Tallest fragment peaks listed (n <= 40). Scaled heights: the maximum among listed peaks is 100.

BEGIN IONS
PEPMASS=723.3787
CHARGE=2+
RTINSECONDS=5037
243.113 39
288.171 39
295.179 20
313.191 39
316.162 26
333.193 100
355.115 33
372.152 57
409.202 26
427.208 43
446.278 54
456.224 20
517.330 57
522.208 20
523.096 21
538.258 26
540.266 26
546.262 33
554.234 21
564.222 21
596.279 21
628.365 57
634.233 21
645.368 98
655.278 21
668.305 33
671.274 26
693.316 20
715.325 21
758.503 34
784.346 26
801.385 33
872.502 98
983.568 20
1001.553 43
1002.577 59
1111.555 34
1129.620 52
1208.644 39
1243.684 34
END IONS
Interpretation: TTNQENIQAIWK, 0.99
Modified residues: none
Molecular formula: C63H100N18O21
Theoretical neutral mass: 1444.7310 Da
Backbone bonds with an ion: 6 of 11
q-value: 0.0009
Neutral mass: 1444.743 Da
Fragment assignments: 333.193 (y2), 872.502 (y7), 645.368 (y5), 372.152 (internal NQE), 446.278 (y3), 1129.620 (y9), 1001.553 (y8), 313.191 (internal IQA), 801.385 (b7), 316.162 (y2-NH3), 671.274 (b6-NH3), 784.346 (b7-NH3)

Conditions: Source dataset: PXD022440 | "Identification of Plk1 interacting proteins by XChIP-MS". The analysed material came from Xenopus laevis. Recorded for this sample: material: chromatin immunoprecipitate from sperm nuclei replicated in egg extract; extract: formaldehyde cross-linked chromatin immunoprecipitation, in-gel tryptic digest. Protease: trypsin. Run on TripleTOF 4600.